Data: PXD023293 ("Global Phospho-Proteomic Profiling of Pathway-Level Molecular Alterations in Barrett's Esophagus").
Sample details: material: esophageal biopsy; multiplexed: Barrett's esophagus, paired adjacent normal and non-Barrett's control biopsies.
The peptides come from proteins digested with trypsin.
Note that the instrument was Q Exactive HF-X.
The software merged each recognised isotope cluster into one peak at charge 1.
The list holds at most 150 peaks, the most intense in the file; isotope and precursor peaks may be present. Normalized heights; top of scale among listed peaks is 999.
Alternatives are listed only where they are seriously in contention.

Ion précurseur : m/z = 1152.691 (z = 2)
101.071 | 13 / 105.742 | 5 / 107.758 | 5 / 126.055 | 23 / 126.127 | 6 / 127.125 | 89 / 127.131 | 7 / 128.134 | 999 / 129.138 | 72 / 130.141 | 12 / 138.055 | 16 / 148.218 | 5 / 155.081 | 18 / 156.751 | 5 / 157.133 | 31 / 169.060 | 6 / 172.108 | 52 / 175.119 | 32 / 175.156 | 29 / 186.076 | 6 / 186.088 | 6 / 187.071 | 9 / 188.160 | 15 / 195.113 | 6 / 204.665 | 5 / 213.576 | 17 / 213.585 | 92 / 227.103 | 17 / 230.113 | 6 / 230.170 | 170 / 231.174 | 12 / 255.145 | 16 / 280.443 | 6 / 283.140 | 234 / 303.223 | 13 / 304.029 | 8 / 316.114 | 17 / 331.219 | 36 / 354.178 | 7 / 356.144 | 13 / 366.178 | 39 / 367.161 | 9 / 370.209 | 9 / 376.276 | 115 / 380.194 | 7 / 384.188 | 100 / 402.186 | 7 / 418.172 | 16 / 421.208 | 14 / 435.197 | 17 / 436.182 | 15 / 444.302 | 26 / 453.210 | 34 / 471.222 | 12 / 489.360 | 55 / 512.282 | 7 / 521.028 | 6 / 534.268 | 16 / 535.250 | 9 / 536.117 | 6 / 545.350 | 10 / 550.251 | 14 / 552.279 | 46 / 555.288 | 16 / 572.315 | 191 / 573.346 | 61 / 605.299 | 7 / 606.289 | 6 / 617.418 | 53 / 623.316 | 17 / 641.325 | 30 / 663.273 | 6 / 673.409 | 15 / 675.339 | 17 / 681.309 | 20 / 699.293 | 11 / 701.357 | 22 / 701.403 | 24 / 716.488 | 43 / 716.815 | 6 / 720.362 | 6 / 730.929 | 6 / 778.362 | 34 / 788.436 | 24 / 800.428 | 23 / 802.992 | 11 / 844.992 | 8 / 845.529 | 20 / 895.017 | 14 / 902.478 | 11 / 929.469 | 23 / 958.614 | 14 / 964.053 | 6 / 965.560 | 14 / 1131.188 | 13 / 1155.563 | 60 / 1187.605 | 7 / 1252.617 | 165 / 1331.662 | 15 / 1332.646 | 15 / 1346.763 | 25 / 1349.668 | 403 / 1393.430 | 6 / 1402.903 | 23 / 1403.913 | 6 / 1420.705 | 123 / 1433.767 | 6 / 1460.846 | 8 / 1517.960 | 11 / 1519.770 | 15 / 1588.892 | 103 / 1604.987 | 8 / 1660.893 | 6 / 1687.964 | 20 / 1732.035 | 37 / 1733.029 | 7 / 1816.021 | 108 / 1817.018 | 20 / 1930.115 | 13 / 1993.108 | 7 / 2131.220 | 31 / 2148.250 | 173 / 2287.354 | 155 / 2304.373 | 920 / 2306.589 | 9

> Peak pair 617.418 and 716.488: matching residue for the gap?
Peak-to-peak difference 99.070; matches valine (V), residue mass 99.068.

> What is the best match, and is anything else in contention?
[TMT6plex]-TLEQSNSK[TMT6plex]LEVQIK[TMT6plex] [99%]

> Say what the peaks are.
128.134 reporter
2304.373 parent
230.170 whole tag
376.276 y1
1816.021 b12
1588.892 b10
127.125 reporter
129.138 reporter
573.346 b3
489.360 y2
617.418 y3
716.488 y4
1732.035 y11
331.219 b1
444.302 b2
1346.763 b8
701.403 b4
788.436 b5
1402.903 y8
1687.964 b11
1817.018 b12 13C
845.529 y5
673.409 a4
958.614 y6
101.071 imm Q
303.223 a1
130.141 reporter
231.174 whole tag 13C
902.478 b6
545.350 a3
1733.029 y11 13C
127.131 reporter
1403.913 y8 13C
126.127 reporter

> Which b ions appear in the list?
b1, b2, b3, b4, b5, b6, b8, b10, b11 and b12.

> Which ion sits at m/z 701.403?
The signal at m/z 701.403 corresponds to b4, namely the first 4 residues (TLEQ), charge 1+.